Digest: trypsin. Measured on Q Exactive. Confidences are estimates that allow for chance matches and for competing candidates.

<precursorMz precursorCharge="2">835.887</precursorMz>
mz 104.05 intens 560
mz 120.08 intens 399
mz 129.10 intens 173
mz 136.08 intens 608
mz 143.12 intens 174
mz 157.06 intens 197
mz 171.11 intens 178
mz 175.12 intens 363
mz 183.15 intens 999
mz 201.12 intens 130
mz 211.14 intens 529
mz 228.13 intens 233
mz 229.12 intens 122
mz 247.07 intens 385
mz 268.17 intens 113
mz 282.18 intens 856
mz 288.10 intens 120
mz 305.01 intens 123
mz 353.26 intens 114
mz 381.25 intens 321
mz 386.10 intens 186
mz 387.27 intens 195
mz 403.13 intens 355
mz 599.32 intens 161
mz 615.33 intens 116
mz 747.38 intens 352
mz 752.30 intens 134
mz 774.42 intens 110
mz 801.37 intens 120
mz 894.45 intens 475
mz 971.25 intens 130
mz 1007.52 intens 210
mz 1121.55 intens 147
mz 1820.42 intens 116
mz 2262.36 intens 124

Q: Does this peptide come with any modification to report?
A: Modified: yes (acetylation on the N-terminus).

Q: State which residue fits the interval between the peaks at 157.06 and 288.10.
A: Observed difference: 131.04. Matching residue: methionine (M). Residue mass: 131.04.

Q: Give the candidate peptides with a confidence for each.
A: [+42.0106]-NMDFNLFMNDIVR
Match probability: 0.99
Lower-ranked matches: none

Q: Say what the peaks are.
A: 104.05 = immonium M; 120.08 = immonium F; 157.06 = b1; 175.12 = y1; 288.10 = b2; 386.10 = b3-NH3; 387.27 = y3; 403.13 = b3; 599.32 = y5-NH3; 747.38 = y6; 894.45 = y7; 1007.52 = y8; 1121.55 = y9